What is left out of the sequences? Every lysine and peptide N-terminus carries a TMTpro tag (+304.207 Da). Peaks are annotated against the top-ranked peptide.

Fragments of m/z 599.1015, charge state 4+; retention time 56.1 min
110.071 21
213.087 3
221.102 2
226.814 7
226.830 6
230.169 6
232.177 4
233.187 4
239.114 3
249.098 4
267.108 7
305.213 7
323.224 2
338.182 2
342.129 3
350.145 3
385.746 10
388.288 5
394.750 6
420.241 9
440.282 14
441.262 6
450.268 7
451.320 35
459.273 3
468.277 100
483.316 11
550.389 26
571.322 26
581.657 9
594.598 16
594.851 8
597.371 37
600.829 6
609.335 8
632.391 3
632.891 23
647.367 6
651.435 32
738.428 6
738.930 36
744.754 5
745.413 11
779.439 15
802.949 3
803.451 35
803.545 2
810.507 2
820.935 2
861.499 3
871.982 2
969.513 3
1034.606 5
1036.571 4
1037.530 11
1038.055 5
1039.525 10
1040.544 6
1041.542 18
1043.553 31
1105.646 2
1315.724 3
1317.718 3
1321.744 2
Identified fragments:
110.07  imm H
213.09  int(PD)
221.10  int(HT-H2O)
239.11  int(HT)
249.10  int(EH-H2O)
267.11  int(EH)
305.21  cleaved tag
338.18  int(HTV)
342.13  int(PDE)
385.75  y4-H2O²⁺
394.75  y4²⁺
420.24  b1
450.27  y5-H2O²⁺
451.32  y1
459.27  y5²⁺
483.32  b3²⁺
550.39  y2
581.66  b10³⁺
594.60  p-H2O⁴⁺
594.85  p-H2O⁴⁺+i
597.37  b5²⁺
600.83  y8²⁺
632.89  b6²⁺
651.44  y3
738.93  b8²⁺
803.45  b9²⁺
871.98  b10²⁺
Ranking:
  DLKIDAPDEHTVK, probability 99%
Molecular formula: C88[13C]21H180N20[15N]6O32
Calculated mass: 2392.3784 Da
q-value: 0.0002
Order not fixed by the main ion series: L2-K3, I4-D5, P7-D8

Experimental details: Proteins were digested with trypsin. MS/MS acquired on Orbitrap Fusion Lumos.